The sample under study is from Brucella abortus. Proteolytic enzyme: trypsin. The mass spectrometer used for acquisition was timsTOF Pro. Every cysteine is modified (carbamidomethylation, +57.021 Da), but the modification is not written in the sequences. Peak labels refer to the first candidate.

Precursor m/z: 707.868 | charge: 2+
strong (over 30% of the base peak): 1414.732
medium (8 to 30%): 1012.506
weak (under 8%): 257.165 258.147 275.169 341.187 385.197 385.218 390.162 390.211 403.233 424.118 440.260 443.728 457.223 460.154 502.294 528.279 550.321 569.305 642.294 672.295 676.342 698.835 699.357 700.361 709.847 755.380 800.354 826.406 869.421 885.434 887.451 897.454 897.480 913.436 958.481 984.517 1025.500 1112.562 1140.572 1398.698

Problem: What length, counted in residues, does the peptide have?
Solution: Residues: 12.

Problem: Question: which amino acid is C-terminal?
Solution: Residue: lysine (K).

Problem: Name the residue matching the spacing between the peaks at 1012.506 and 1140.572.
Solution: With a residue mass of 128.059, glutamine (Q) matches the gap of 128.066.

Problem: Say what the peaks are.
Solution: 275.17 y2+, 403.23 y3+, 502.29 y4+, 550.32 y9++, 672.30 b6+, 800.35 b7+, 913.44 b8+, 457.22 b8++, 1012.51 b9+, 1140.57 b10+, 258.15 y2-NH3+, 385.22 y3-H2O+, 984.52 a9+, 699.36 precursor-NH3++, 1414.73 precursor+

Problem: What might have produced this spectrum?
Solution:
- DAERAEQLVQQK (confidence 99%)
Probable co-eluting peptide: EM[+15.9949]LQAAIDHSQR, 2+, precursor 707.84. Ions: 390.21 y3+, 642.29 y5+, 755.38 y6+, 897.45 y8+